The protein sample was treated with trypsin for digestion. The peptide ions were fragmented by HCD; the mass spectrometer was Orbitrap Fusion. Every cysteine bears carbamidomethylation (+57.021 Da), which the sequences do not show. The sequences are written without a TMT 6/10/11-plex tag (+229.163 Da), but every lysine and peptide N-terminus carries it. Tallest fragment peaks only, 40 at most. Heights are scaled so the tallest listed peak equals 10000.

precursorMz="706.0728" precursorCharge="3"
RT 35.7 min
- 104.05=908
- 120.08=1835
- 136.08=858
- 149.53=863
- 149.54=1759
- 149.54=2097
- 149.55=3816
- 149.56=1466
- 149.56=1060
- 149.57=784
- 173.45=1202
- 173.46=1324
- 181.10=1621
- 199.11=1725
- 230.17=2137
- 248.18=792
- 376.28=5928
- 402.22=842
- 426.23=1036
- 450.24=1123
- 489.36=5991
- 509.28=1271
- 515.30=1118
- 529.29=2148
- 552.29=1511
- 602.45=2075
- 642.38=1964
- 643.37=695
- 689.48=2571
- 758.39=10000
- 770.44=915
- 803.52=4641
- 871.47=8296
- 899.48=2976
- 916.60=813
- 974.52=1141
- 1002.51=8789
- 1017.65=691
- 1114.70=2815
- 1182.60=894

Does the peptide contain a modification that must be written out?
No, none.

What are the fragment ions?
376.28 = y_1, 489.36 = y_2, 602.45 = y_3, 689.48 = y_4, 803.52 = y_5, 916.60 = y_6, 1017.65 = y_7, 1114.70 = y_8, 402.22 = b_2, 515.30 = b_3, 758.39 = b_5, 871.47 = b_6, 1002.51 = b_7, 1182.60 = b_9-H2O, 974.52 = a_7, 181.10 = internal-PT-H2O, 199.11 = internal-PT, 426.23 = internal-PTIN, 104.05 = imm(M), 230.17 = intact tag

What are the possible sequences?
GDLQDLMPTINSLIK
How sure: 0.99

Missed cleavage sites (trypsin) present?
None.

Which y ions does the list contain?
y1, y2, y3, y4, y5, y6, y7 and y8.

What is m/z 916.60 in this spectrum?
The ion y_6 gives the peak at m/z 916.60; it corresponds to the last 6 residues (INSLIK), charge 1+.